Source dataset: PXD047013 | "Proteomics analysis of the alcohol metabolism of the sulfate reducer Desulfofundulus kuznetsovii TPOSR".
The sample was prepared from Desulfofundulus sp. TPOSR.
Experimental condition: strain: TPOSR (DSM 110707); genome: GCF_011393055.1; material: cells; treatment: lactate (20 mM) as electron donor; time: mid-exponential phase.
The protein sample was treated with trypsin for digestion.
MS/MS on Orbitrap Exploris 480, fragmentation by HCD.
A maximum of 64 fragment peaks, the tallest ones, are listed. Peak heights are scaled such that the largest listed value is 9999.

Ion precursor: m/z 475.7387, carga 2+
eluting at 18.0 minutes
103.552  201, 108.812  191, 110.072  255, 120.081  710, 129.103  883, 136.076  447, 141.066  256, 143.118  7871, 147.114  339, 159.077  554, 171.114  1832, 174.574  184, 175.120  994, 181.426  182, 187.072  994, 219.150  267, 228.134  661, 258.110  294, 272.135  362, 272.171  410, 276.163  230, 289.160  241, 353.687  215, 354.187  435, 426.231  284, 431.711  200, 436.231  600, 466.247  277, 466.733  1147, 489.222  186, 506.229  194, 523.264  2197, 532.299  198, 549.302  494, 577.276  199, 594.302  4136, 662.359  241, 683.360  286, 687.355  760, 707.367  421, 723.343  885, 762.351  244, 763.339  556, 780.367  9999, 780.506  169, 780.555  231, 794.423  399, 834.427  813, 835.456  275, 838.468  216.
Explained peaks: imm(F) at 120.08, internal AS-H2O at 141.07, a2 at 143.12, internal AS at 159.08, b2 at 171.11, y1 at 175.12, internal GE at 187.07, b3 at 228.13, internal GEA at 258.11, y2-NH3 at 272.14, y2 at 289.16, y3 at 436.23, parent-H2O++ at 466.73, y4 at 523.26, y5-NH3 at 577.28, y5 at 594.30, y6 at 723.34, y7-H2O at 762.35, y7-NH3 at 763.34, y7 at 780.37
Leading candidate: GIGEASFNR (confident, 99%)
Chemical formula: C40H63N13O14 | Mass error: +1.2 ppm | Share of listed intensity explained: 78% | Cleavages seen: 7 of 8 | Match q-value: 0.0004 | Source protein: ATP-dependent DNA helicase (SAMN02745219_02421, A0A1M6IUB1) | Neutral mass: 949.463 Da | Order taken from the database: G1-I2